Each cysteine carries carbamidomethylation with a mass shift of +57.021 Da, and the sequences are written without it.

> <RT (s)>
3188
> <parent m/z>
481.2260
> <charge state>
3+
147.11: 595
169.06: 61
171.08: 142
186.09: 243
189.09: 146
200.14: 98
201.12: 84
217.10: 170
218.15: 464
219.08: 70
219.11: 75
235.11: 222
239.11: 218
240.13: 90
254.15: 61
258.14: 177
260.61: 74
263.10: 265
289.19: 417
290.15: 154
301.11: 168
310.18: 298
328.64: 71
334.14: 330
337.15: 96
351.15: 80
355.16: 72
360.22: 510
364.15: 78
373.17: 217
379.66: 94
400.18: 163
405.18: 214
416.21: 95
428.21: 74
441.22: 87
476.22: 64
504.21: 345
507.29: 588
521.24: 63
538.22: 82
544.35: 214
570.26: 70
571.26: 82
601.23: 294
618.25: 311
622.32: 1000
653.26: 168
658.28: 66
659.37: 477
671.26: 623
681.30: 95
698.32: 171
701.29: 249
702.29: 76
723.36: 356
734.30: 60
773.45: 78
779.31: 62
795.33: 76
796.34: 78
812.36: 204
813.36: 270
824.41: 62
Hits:
1. KEDMNTTDFAAAK (firm, 99%)
Theoretical neutral mass: 1440.6555 Da; Intensity explained: 60%; Backbone bonds with an ion: 11 of 12; From protein: Tetratricopeptide repeat-like domain-containing protein (B9G79_08960, A0A1Z3N895); Location: 241-253; Species: Bdellovibrio bacteriovorus; Neutral mass: 1440.656 Da
Fragment ions:
* 147.11 = y1
* 200.14 = y2-H2O
* 201.12 = y2-NH3
* 218.15 = y2
* 219.11 = internal-FA
* 235.11 = internal-DF-CO
* 240.13 = b2-H2O
* 254.15 = y5^2
* 258.14 = b2
* 263.10 = internal-DF
* 289.19 = y3
* 290.15 = internal-FAA
* 301.11 = b5-NH3^2
* 334.14 = internal-DFA
* 351.15 = b6-H2O^2
* 355.16 = b3-H2O
* 360.22 = y4
* 364.15 = internal-TDF
* 373.17 = b3
* 405.18 = internal-DFAA
* 476.22 = a4
* 504.21 = b4
* 507.29 = y5
* 601.23 = b5-NH3
* 618.25 = b5
* 622.32 = y6
* 701.29 = b6-H2O
* 723.36 = y7
* 824.41 = y8
Probably mixed in: FNQEMYK [z=2] - y2 310.18, y3 441.22, y4 570.26, y5 698.32, y6 812.36

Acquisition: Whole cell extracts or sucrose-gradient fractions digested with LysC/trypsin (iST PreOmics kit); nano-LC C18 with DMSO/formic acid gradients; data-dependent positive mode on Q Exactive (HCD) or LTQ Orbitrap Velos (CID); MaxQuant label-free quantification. Sample conditions: organism: Bdellovibrio bacteriovorus; material: cells; extract: whole cell extract; method: Q Exactive, HCD, 120 min gradient. The sample was digested using trypsin. The fragments were produced by HCD.